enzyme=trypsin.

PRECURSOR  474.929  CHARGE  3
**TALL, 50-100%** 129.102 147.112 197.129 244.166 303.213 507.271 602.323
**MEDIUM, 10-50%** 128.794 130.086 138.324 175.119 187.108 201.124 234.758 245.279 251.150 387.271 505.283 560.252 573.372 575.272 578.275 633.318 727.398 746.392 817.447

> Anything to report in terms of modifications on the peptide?
No, none to report.

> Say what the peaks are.
147.112 (y1); 633.318 (y6); 746.392 (y7); 817.447 (y8); 251.150 (b2); 507.271 (b4); 129.102 (y1-H2O); 130.086 (y1-NH3)

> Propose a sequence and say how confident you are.
HLQQVALSNDGIK, almost certain, 99%

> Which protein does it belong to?
Chromosome instability protein 1 (CIN1, P40987), residues 210 to 222.